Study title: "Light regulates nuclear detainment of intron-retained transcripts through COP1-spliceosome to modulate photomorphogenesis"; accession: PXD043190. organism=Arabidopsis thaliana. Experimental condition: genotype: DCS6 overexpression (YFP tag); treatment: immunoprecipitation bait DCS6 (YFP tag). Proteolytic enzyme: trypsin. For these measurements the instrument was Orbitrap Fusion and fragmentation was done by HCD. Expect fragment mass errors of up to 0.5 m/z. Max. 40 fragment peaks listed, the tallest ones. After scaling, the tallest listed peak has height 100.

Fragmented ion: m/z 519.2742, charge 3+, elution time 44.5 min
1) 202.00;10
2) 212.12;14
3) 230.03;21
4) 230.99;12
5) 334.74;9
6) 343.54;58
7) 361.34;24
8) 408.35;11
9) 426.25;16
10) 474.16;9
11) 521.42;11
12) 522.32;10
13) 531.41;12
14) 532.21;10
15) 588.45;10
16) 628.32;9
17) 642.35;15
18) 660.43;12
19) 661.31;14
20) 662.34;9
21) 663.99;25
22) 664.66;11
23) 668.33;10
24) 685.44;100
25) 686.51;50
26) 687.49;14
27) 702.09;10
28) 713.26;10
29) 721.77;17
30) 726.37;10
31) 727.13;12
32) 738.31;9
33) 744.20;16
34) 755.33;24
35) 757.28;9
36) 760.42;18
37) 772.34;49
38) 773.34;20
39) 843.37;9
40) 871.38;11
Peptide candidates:
  NDAERDAVPNLTLK, probability 0.99
Modifications: none
Cleavages seen: 6 of 13
Precursor neutral mass: 1554.801 Da
What each peak is: {"a(2)": 202.00, "b(2)-H2O": 212.12, "b(2)": 230.03, "y(6) 2+": 343.54, "y(3)": 361.34, "y(5)": 588.45, "y(11) 2+": 628.32, "y(12) 2+": 663.99, "y(6)": 685.44, "y(6) isotope": 686.51, "b(7)": 772.34, "b(7) isotope": 773.34, "b(8)": 871.38}